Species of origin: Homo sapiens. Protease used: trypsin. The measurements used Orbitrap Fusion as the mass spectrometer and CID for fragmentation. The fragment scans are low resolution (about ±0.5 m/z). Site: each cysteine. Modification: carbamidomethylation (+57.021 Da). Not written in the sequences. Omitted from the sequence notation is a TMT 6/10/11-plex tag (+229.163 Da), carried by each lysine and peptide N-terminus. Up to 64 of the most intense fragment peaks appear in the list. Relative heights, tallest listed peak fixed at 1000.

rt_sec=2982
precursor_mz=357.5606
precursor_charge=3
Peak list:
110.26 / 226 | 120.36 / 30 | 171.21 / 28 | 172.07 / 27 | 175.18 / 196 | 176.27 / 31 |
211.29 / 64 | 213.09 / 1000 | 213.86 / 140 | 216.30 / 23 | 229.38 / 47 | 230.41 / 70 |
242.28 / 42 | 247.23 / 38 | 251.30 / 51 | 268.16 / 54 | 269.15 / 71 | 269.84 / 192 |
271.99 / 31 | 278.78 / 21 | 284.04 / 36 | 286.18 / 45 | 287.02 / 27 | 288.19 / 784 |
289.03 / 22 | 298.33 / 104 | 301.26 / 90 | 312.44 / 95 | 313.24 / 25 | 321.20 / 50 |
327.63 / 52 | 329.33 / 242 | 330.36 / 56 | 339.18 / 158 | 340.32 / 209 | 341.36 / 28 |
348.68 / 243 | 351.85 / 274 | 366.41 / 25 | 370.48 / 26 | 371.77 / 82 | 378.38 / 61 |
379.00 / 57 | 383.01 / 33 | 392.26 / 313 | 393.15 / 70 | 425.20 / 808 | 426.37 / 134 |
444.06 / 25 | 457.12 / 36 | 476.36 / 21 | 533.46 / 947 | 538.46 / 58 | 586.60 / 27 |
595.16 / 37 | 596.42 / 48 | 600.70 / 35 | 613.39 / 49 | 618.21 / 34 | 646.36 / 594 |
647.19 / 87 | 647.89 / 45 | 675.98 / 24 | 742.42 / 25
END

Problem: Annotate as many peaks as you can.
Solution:
* 175.18 = y1 +R
* 288.19 = y2 +L
* 425.20 = y3 +H
* 213.09 = y3++
* 538.46 = y4 +L
* 269.84 = y4++
* 298.33 = y5++ +G
* 742.42 = y6 +F
* 371.77 = y6++
* 329.33 = b1 +V
* 476.36 = b2 +F
* 533.46 = b3 +G
* 646.36 = b4 +L
* 392.26 = b5++ +H
* 301.26 = a1
* 351.85 = prec-H2O+++
* 110.26 = imm H
* 426.37 = y3 iso1
* 647.19 = b4 iso1

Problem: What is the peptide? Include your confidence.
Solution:
1. VFGLHLR	99%

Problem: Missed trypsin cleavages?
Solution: No site was missed.

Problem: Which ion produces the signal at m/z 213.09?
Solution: m/z 213.09: y3++, the last 3 residues (HLR), charge 2+.